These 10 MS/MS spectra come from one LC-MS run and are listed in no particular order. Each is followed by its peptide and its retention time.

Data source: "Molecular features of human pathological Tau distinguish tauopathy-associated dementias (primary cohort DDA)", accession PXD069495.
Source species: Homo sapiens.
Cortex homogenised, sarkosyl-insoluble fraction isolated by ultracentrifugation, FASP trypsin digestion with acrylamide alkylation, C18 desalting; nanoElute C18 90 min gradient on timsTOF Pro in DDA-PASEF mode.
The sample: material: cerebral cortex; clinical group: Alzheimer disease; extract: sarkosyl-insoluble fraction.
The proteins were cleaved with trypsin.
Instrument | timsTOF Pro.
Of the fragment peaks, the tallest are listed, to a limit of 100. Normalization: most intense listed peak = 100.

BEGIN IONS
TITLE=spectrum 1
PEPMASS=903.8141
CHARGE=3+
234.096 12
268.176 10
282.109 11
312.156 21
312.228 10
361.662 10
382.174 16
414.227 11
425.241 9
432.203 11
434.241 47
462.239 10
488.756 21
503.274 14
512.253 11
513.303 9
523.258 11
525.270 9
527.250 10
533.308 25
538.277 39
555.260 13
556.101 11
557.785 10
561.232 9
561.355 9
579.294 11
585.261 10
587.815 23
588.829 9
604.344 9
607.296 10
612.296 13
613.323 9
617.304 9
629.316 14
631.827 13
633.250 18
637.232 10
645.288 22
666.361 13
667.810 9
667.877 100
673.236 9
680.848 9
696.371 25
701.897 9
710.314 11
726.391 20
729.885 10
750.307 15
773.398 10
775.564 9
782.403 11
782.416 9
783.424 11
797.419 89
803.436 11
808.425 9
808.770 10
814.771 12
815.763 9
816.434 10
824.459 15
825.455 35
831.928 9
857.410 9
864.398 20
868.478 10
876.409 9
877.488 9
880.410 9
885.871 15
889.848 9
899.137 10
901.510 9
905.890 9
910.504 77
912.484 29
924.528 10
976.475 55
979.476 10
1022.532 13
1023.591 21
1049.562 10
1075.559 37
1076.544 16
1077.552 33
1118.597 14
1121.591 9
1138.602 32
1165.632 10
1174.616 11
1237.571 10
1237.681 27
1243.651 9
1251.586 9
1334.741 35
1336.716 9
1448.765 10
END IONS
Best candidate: YSPDC[Propionamide]IIIVVSNPVDILTYVTWK
Confidence: near certain, 99%
Lower-ranked matches: none
Peak labels: 434.241 is y3, 533.308 is y4, 696.371 is y5, 797.419 is y6, 910.504 is y7, 1023.591 is y8, 1138.602 is y9, 1237.681 is y10, 1334.741 is y11, 667.877 is y11++, 1448.765 is y12, 637.232 is b5, 750.307 is b6, 976.475 is b8, 1075.559 is b9, 1174.616 is b10, 1121.591 is y9-NH3, 1243.651 is b11-H2O, 312.156 is internal-PVD, 312.228 is internal-IVV, 425.241 is internal-PVDI
RT: 104.1 min

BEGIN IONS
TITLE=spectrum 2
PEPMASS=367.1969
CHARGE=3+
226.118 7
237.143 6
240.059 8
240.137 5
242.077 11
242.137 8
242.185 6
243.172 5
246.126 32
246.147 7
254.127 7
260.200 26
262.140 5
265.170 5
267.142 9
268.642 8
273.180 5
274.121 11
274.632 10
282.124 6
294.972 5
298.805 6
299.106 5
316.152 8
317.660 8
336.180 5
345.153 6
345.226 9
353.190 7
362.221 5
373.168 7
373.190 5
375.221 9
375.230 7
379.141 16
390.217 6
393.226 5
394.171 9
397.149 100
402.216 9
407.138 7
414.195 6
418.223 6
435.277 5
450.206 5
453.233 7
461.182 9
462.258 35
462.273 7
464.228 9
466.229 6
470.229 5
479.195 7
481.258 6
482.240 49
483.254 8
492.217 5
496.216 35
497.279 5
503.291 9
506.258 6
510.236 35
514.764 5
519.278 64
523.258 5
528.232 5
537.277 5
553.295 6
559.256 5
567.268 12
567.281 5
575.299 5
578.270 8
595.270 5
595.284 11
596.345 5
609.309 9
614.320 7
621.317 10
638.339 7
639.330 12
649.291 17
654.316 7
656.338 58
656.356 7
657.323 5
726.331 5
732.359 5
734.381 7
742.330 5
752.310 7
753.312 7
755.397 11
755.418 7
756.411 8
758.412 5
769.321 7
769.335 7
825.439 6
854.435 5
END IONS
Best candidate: AC[Propionamide]VVHGSDLK
Confidence: very likely, 90%
Lower-ranked matches: none
Peak labels: 260.200 is y2, 375.221 is y3, 462.258 is y4, 519.278 is y5, 656.338 is y6, 755.397 is y7, 514.764 is y9++, 345.153 is b3, 242.185 is y2-H2O, 243.172 is y2-NH3, 506.258 is y9-NH3++, 316.152 is internal-SDL, 373.190 is internal-C[Propionamide]VV, 393.226 is internal-VVHG, 397.149 is internal-HGSD
RT: 8.9 min

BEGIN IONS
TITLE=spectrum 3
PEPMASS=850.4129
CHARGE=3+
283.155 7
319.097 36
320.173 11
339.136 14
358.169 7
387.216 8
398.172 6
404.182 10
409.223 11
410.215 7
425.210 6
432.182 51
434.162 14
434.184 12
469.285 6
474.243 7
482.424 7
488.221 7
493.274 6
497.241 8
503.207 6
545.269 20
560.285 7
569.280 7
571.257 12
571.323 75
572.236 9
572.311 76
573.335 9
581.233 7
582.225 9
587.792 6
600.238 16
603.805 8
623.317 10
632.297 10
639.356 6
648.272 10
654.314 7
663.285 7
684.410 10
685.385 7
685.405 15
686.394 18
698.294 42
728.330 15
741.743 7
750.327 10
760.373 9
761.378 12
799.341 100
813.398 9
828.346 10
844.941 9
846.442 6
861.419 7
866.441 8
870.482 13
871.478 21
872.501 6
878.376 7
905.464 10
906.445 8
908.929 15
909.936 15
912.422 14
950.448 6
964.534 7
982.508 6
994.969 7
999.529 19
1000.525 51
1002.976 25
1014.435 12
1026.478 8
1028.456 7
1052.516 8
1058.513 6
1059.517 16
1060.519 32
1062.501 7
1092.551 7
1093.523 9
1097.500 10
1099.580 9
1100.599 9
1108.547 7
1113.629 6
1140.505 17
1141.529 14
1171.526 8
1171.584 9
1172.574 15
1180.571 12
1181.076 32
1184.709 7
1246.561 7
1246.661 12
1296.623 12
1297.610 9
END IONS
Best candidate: [Acetyl]-M[Oxidation]ELLSTPHSIEINNITC[Propionamide]DSFR
Confidence: near certain, 99%
Lower-ranked matches: none
Peak labels: 409.223 is y3, 698.294 is y5, 799.341 is y6, 912.422 is y7, 1026.478 is y8, 1140.505 is y9, 908.929 is y15++, 1002.976 is y17++, 1059.517 is y18++, 1180.571 is y20++, 319.097 is b2, 432.182 is b3, 545.269 is b4, 632.297 is b5, 1296.623 is b11, 950.448 is y16-H2O++, 1171.584 is y20-H2O++, 1062.501 is b18-NH3++, 404.182 is a3, 1181.076 is y20++ isotope
RT: 89.2 min

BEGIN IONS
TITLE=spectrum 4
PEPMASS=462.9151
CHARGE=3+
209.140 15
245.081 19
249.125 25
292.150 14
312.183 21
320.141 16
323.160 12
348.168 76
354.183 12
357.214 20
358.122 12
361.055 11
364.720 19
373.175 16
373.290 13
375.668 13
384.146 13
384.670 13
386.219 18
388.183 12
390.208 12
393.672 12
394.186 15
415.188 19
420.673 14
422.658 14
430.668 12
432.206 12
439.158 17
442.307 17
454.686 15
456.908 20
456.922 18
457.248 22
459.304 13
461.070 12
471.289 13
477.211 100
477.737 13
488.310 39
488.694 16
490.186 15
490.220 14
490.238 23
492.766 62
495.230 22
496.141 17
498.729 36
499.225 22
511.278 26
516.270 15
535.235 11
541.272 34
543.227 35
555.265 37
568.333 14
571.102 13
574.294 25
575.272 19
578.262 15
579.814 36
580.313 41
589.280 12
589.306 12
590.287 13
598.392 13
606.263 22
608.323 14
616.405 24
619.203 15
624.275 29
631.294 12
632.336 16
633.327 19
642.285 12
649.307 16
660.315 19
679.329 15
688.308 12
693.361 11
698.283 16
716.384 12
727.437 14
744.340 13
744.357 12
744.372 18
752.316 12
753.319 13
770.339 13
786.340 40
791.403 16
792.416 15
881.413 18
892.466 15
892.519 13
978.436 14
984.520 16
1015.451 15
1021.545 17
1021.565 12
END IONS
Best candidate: EVHEFEKDILK
Confidence: near certain, 99%
Lower-ranked matches: none
Peak labels: 488.310 is y4, 616.405 is y5, 892.519 is y7, 1021.565 is y8, 511.278 is y8++, 579.814 is y9++, 495.230 is b4, 642.285 is b5, 471.289 is y4-NH3, 598.392 is y5-H2O, 727.437 is y6-H2O, 348.168 is b3-H2O, 477.211 is b4-H2O, 624.275 is b5-H2O, 753.319 is b6-H2O, 881.413 is b7-H2O, 498.729 is b8-H2O++, 499.225 is b8-NH3++, 555.265 is b9-H2O++, 456.908 is prec-H2O+++, 357.214 is internal-KDI, 373.175 is internal-EKD, 580.313 is y9++ isotope
RT: 34.3 min

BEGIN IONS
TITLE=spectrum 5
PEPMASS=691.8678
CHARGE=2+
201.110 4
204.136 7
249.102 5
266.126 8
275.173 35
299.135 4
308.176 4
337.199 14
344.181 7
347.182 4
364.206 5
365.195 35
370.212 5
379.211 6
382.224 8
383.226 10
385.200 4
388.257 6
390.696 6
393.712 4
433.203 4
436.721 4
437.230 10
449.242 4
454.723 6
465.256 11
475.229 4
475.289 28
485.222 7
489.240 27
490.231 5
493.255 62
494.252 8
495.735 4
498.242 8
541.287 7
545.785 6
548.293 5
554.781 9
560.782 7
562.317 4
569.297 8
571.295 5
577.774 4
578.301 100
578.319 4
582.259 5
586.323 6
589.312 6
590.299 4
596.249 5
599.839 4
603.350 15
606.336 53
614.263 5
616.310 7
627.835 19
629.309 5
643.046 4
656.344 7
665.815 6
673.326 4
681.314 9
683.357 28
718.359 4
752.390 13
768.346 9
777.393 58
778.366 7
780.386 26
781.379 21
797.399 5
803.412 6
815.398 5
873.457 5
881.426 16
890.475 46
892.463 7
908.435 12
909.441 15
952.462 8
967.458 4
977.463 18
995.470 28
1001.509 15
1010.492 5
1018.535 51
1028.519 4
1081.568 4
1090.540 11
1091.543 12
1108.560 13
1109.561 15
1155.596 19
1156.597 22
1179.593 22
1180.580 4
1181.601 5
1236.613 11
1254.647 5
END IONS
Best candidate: GAVHQLC[Propionamide]QSLAGK
Confidence: near certain, 99%
Lower-ranked matches: none
Peak labels: 204.136 is y2, 275.173 is y3, 388.257 is y4, 475.289 is y5, 603.350 is y6, 777.393 is y7, 890.475 is y8, 1018.535 is y9, 1155.596 is y10, 578.301 is y10++, 1254.647 is y11, 627.835 is y11++, 365.195 is b4, 493.255 is b5, 606.336 is b6, 780.386 is b7, 390.696 is b7++, 908.435 is b8, 454.723 is b8++, 995.470 is b9, 498.242 is b9++, 1108.560 is b10, 554.781 is b10++, 1179.593 is b11, 590.299 is b11++, 1236.613 is b12, 586.323 is y6-NH3, 873.457 is y8-NH3, 437.230 is y8-NH3++, 1001.509 is y9-NH3, 569.297 is y10-H2O++, 347.182 is b4-H2O, 589.312 is b6-NH3, 977.463 is b9-H2O, 489.240 is b9-H2O++, 1090.540 is b10-H2O, 1091.543 is b10-NH3, 545.785 is b10-H2O++, 337.199 is a4, 465.256 is a5, 752.390 is a7, 683.357 is prec-NH3++, 266.126 is internal-HQ, 379.211 is internal-HQL, 1109.561 is b10 isotope, 1156.597 is y10 isotope
RT: 28.3 min

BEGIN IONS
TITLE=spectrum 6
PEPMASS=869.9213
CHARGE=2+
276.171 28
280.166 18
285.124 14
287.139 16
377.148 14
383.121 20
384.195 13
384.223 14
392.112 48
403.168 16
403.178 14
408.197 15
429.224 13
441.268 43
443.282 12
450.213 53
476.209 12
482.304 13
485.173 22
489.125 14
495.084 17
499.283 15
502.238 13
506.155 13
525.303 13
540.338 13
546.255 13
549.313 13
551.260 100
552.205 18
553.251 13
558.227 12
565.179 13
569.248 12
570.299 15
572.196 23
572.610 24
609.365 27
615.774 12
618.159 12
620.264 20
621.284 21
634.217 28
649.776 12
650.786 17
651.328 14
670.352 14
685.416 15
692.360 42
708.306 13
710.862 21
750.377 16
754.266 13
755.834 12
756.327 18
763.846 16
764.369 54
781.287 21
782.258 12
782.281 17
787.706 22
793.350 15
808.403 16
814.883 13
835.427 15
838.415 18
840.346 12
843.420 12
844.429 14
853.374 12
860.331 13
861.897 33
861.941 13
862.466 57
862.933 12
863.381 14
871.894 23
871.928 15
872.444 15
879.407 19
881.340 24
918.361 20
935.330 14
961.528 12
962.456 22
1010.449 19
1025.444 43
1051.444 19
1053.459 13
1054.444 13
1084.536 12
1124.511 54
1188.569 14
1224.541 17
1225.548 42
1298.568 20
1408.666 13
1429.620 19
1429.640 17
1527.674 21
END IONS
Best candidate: LVVEC[Propionamide]VM[Oxidation]NNVTC[Propionamide]TR
Confidence: near certain, 99%
Lower-ranked matches: none
Peak labels: 276.171 is y2, 450.213 is y3, 551.260 is y4, 764.369 is y6, 1025.444 is y8, 1124.511 is y9, 1298.568 is y10, 649.776 is y10++, 763.846 is y12++, 441.268 is b4, 1188.569 is b10, 843.420 is b7-H2O, 377.148 is internal-TC[Propionamide]T
RT: 44.9 min

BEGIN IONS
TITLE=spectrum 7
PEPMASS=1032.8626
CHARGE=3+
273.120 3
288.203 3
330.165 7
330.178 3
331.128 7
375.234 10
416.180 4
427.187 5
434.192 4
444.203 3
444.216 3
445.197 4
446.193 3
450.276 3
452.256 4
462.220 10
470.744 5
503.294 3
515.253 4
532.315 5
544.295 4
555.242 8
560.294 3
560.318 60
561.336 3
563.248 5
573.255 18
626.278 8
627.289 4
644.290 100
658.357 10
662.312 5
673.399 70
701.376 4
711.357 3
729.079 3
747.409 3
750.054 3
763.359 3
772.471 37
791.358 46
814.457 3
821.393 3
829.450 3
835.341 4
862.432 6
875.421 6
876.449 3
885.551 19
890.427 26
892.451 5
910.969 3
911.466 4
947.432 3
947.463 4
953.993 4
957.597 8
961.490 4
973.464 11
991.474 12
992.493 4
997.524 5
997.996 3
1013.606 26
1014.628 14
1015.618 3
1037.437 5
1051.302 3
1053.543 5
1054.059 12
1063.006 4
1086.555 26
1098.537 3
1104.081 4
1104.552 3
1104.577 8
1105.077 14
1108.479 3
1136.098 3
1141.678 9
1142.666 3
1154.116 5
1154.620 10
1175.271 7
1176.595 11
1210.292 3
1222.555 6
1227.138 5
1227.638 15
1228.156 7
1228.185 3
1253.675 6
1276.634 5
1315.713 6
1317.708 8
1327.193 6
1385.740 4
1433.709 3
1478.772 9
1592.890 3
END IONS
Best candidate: [Acetyl]-SVTDQAFVTLATNDIYC[Propionamide]QGALVLGQSLR
Confidence: near certain, 99%
Lower-ranked matches: none
Peak labels: 288.203 is y2, 375.234 is y3, 503.294 is y4, 560.318 is y5, 673.399 is y6, 772.471 is y7, 885.551 is y8, 1013.606 is y10, 1141.678 is y11, 1315.713 is y12, 658.357 is y12++, 1478.772 is y13, 910.969 is y16++, 961.490 is y17++, 1053.543 is y19++, 1104.081 is y20++, 1227.138 is y22++, 330.165 is b3, 445.197 is b4, 573.255 is b5, 644.290 is b6, 791.358 is b7, 890.427 is b8, 991.474 is b9, 1104.552 is b10, 1276.634 is b12, 1253.675 is y23-H2O++, 1317.708 is y24-H2O++, 427.187 is b4-H2O, 555.242 is b5-H2O, 626.278 is b6-H2O, 973.464 is b9-H2O, 1086.555 is b10-H2O, 763.359 is a7, 862.432 is a8, 273.120 is internal-GQS, 416.180 is internal-TDQA, 911.466 is y16++ isotope, 1104.577 is y20++ isotope, 1105.077 is y20++ 2nd isotope
RT: 103.2 min

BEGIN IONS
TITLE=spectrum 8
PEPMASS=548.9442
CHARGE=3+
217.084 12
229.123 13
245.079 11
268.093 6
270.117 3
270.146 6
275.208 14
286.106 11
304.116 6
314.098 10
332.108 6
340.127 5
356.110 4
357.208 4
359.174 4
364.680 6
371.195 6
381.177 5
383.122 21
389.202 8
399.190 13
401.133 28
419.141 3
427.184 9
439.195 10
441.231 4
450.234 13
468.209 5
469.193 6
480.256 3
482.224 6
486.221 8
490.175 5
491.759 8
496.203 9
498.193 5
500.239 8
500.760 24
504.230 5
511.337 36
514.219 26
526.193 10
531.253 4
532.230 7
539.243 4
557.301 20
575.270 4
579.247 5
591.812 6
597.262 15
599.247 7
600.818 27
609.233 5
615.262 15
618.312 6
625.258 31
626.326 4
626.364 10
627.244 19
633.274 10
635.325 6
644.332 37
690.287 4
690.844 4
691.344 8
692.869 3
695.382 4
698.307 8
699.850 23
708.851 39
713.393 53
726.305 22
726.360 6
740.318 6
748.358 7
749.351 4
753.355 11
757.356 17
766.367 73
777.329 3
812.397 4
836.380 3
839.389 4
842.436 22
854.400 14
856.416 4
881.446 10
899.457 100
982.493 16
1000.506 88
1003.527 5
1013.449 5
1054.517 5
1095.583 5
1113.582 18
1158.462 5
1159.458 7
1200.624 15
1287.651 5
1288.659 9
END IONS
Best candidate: IDESSLTGESDHVKK
Confidence: near certain, 99%
Lower-ranked matches: none
Peak labels: 275.208 is y2, 511.337 is y4, 626.364 is y5, 713.393 is y6, 842.436 is y7, 899.457 is y8, 450.234 is y8++, 1000.506 is y9, 500.760 is y9++, 1113.582 is y10, 557.301 is y10++, 1200.624 is y11, 600.818 is y11++, 1287.651 is y12, 644.332 is y12++, 708.851 is y13++, 766.367 is y14++, 229.123 is b2, 532.230 is b5, 695.382 is y6-H2O, 881.446 is y8-H2O, 441.231 is y8-H2O++, 982.493 is y9-H2O, 491.759 is y9-H2O++, 1095.583 is y10-H2O, 591.812 is y11-H2O++, 635.325 is y12-H2O++, 699.850 is y13-H2O++, 757.356 is y14-H2O++, 427.184 is b4-H2O, 514.219 is b5-H2O, 504.230 is a5, 217.084 is internal-ES, 245.079 is internal-DE, 286.106 is internal-ESS-H2O, 304.116 is internal-ESS, 314.098 is internal-DES-H2O, 332.108 is internal-DES, 340.127 is internal-SDH, 389.202 is internal-SSLT, 419.141 is internal-DESS, 439.195 is internal-SDHV, 480.256 is internal-DHVK
RT: 24.1 min

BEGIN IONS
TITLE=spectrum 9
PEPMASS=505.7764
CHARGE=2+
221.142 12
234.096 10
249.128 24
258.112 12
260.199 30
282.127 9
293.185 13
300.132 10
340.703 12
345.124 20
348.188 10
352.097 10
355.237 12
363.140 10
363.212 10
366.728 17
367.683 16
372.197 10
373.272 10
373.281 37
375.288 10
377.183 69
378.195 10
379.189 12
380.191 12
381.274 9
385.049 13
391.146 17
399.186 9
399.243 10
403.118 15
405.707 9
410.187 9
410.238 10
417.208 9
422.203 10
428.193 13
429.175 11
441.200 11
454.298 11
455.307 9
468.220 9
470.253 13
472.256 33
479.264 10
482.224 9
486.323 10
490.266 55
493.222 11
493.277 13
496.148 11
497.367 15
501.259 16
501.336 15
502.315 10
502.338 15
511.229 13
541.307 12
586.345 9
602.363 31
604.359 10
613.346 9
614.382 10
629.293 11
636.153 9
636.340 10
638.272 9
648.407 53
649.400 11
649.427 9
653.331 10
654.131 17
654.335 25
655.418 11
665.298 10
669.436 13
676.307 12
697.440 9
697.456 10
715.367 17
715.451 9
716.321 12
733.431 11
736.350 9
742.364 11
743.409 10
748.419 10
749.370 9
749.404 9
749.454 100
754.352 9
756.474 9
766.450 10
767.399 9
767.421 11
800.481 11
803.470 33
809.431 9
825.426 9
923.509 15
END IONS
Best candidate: SC[Propionamide]TFQLLK
Confidence: near certain, 99%
Lower-ranked matches: none
Peak labels: 260.199 is y2, 373.281 is y3, 501.336 is y4, 648.407 is y5, 749.454 is y6, 923.509 is y7, 363.140 is b3, 638.272 is b5, 345.124 is b3-H2O
RT: 48.0 min

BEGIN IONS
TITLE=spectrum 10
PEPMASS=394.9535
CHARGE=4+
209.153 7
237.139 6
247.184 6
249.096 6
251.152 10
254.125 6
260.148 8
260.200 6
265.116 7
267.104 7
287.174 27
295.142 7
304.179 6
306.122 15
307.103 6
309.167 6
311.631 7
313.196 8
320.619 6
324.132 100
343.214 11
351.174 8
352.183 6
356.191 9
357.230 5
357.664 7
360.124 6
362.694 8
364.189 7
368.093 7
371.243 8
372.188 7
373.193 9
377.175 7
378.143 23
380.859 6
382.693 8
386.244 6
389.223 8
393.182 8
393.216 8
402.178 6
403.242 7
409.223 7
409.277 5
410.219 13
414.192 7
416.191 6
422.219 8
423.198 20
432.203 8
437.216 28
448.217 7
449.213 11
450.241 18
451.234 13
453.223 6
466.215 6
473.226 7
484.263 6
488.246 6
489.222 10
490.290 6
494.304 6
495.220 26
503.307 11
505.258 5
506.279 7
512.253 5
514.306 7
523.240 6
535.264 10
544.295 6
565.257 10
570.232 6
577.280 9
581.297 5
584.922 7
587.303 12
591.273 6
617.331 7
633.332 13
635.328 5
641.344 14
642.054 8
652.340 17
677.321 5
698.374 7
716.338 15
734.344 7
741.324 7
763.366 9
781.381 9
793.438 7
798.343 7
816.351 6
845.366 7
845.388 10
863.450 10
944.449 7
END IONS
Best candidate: DAHIPVVEEHVM[Oxidation]GK
Confidence: near certain, 99%
Lower-ranked matches: none
Peak labels: 351.174 is y3, 450.241 is y4, 587.303 is y5, 716.338 is y6, 845.388 is y7, 423.198 is y7++, 944.449 is y8, 380.859 is y10+++, 324.132 is b3, 437.216 is b4, 633.332 is b6, 287.174 is y3-CH4SO, 386.244 is y4-CH4SO, 414.192 is y7-H2O++, 306.122 is b3-H2O, 422.219 is b8-H2O++, 409.223 is a4, 495.220 is internal-VEEH
RT: 32.4 min